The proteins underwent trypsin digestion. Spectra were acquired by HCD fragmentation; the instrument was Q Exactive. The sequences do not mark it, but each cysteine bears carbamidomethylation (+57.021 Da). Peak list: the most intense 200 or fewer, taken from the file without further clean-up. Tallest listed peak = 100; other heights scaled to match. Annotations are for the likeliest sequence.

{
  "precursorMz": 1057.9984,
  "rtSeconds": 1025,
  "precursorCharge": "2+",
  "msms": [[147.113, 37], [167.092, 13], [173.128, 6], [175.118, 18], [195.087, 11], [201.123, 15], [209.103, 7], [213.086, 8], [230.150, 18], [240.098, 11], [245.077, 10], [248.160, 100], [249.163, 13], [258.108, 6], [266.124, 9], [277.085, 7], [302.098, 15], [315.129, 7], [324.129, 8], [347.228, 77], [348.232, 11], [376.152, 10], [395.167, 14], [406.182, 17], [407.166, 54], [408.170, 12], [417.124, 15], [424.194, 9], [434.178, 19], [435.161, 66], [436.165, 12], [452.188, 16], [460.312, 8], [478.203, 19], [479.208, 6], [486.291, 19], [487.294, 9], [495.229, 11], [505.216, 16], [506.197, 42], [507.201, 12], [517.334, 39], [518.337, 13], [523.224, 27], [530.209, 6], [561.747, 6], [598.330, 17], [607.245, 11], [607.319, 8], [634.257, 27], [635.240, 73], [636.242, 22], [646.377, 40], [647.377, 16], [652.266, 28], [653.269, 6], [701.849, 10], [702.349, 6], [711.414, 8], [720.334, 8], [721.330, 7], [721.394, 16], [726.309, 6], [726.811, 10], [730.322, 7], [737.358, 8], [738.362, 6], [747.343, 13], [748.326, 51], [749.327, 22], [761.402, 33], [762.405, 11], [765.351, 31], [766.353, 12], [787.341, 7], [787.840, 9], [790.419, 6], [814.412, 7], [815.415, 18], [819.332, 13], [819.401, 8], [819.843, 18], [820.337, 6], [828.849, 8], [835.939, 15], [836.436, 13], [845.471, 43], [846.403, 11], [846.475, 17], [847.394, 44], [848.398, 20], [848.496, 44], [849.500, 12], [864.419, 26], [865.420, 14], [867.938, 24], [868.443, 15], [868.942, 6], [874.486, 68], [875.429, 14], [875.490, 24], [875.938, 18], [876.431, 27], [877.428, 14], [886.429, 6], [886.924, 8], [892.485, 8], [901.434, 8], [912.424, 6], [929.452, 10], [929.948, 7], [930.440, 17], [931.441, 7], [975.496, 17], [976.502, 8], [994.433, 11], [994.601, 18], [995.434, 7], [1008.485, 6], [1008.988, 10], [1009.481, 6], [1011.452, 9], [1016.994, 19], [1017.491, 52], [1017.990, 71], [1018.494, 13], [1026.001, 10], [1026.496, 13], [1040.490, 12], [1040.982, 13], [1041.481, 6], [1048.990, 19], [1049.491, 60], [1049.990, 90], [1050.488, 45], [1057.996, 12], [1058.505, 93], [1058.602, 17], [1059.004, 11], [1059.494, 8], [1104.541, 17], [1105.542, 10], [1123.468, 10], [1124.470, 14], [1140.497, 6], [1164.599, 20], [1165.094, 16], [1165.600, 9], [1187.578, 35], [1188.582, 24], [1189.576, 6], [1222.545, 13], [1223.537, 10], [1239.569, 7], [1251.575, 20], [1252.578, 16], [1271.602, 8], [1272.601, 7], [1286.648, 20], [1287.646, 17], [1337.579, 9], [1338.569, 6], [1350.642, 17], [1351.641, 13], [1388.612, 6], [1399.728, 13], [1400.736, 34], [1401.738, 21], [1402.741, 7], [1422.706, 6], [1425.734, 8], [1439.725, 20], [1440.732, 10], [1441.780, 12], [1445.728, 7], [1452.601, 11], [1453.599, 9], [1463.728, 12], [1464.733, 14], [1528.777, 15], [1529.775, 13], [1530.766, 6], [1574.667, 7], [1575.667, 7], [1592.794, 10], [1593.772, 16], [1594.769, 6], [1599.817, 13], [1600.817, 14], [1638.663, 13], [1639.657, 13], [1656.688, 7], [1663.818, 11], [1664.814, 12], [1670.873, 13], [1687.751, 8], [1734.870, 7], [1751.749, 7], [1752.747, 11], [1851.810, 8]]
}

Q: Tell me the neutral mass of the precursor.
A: Evaluating 2 × (m/z − 1.00728) gives 2113.982 Da.

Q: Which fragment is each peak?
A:
ion	m/z
y1 +K	147.113
y2 +T	248.160
y3 +V	347.228
y4 +I	460.312
y5 +G	517.334
y6 +E	646.377
y7 +D	761.402
y8 +D	876.431
y9 +V	975.496
y10 +E	1104.541
y11 +M(+15.99)	1251.575
y12 +V	1350.642
y13 +L	1463.728
y15 +AE	1663.818
y17++ +GH	929.452
b2 +QE	258.108
b3 +G	315.129
b4 +H	452.188
b5 +A	523.224
b6 +E	652.266
b7 +L	765.351
b8 +V	864.419
b9 +M(+15.99)	1011.452
b10 +E	1140.497
b11 +V	1239.569
y2-H2O	230.150
y11-CH4SO	1187.578
y12-CH4SO	1286.648
y13-CH4SO	1399.728
y13-H2O	1445.728
y14-CH4SO	1528.777
y15-CH4SO	1599.817
b2-H2O	240.098
b4-H2O	434.178
b4-NH3	435.161
b5-H2O	505.216
b5-NH3	506.197
b6-H2O	634.257
b6-NH3	635.240
b7-H2O	747.343
b7-NH3	748.326
b8-H2O	846.403
b8-NH3	847.394
b9-NH3	994.433
b10-NH3	1123.468
b10-H2O++	561.747
b11-NH3	1222.545
b13-NH3	1452.601
b13-H2O++	726.309
b15-NH3	1638.663
b15-H2O++	819.332
b16-NH3	1751.749
a4	424.194
a5	495.229
a7	737.358
parent-CH4SO++	1026.001
parent-H2O++	1048.990
parent-NH3++	1049.491
parent++	1057.996
int GH-CO	167.092
int VT-CO	173.128
int GH	195.087
int VT	201.123
int HA	209.103
int DE	245.077
int GHA	266.124
int M(+15.99)E	277.085
int DEG	302.098
int EGH	324.129
int VM(+15.99)E	376.152
int EGHA	395.167
int DDEG	417.124
y2 isotope	249.163
y3 isotope	348.232
b4-NH3 isotope	436.165
b5-NH3 isotope	507.201
y5 isotope	518.337
b6-NH3 isotope	636.242
y6 isotope	647.377
b6 isotope	653.269
b13-H2O++ isotope	726.811
a7 isotope	738.362
b7-NH3 isotope	749.327
y7 isotope	762.405
b7 isotope	766.353
b8-NH3 isotope	848.398
b8 isotope	865.420
y8 isotope	877.428
y17++ isotope	929.948
y9 isotope	976.502
b9-NH3 isotope	995.434
parent-CH4SO++ isotope	1026.496
parent-NH3++ isotope	1049.990
parent-NH3++ 2nd isotope	1050.488
y10 isotope	1105.542
b10-NH3 isotope	1124.470
y11-CH4SO isotope	1188.582
y11-CH4SO 2nd isotope	1189.576
y11 isotope	1252.578
y12-CH4SO isotope	1287.646
y12 isotope	1351.641
b13-NH3 isotope	1453.599
y13 isotope	1464.733
y14-CH4SO isotope	1529.775
y14-CH4SO 2nd isotope	1530.766
y15-CH4SO isotope	1600.817
b15-NH3 isotope	1639.657
y15 isotope	1664.814
b16-NH3 isotope	1752.747

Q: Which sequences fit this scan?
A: QEGHAELVM(+15.99)EVDDEGIVTK
Probability correct: 99%

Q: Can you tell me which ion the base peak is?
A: The m/z 248.160 peak is y2, meaning the last 2 residues (TK), charge 1+.

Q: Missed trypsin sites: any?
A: Count: 0.

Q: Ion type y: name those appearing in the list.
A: y1, y2, y3, y4, y5, y6, y7, y8, y9, y10, y11, y12, y13, y15 and y17.